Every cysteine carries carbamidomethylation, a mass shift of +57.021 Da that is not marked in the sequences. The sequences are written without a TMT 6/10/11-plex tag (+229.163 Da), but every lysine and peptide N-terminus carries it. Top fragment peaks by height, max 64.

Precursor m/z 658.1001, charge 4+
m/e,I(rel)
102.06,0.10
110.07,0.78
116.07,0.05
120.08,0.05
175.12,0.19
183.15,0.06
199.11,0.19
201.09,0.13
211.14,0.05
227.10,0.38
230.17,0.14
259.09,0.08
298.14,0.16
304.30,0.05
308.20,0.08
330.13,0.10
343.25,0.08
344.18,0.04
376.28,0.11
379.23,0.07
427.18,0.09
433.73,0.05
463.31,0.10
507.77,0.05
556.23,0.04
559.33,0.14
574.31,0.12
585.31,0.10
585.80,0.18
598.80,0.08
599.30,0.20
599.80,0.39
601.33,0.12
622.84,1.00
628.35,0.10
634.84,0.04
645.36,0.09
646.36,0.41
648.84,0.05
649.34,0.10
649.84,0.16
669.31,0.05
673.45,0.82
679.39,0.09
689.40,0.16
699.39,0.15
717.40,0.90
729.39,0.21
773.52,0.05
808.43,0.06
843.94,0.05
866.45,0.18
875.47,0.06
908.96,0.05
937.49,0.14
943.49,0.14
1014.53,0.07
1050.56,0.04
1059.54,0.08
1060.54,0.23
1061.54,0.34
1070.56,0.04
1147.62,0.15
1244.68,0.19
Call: ISESAPEAEELPPIAHGAPITDR
Estimated confidence: 0.99
Modifications: only the fixed ones
Molecular formula: C112[13C]4H186N29[15N]O39
Theoretical neutral mass: 2628.3598 Da
Precursor mass error: +4.4 ppm
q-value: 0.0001
From protein: Protein IMPACT (Impact, Q5GFD9)
Location: 158-180
Precursor neutral mass: 2628.371 Da
Identified fragments:
| m/z | ion |
|---|---|
| 175.12 | y1 |
| 601.33 | y5 |
| 729.39 | y7 |
| 866.45 | y8 |
| 433.73 | y8^2 |
| 937.49 | y9 |
| 1050.56 | y10 |
| 1147.62 | y11 |
| 574.31 | y11^2 |
| 1244.68 | y12 |
| 622.84 | y12^2 |
| 679.39 | y13^2 |
| 808.43 | y15^2 |
| 843.94 | y16^2 |
| 343.25 | b1 |
| 559.33 | b3 |
| 646.36 | b4 |
| 717.40 | b5 |
| 943.49 | b7 |
| 1014.53 | b8 |
| 628.35 | b4-H2O |
| 699.39 | b5-H2O |
| 689.40 | a5 |
| 183.15 | int LP-CO |
| 199.11 | int PE-CO |
| 201.09 | int EA |
| 211.14 | int LP |
| 227.10 | int PE |
| 259.09 | int EE |
| 298.14 | int APE |
| 308.20 | int LPP |
| 330.13 | int EAE |
| 379.23 | int PPIA |
| 427.18 | int PEAE |
| 556.23 | int PEAEE |
| 669.31 | int PEAEEL |
| 102.06 | E immonium |
| 110.07 | H immonium |
| 230.17 | intact tag |

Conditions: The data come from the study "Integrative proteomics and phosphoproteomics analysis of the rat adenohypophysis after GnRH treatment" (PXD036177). The biological material was derived from Rattus norvegicus. Protease for the digest: trypsin. MS2 spectra: HCD, acquired on Q Exactive HF.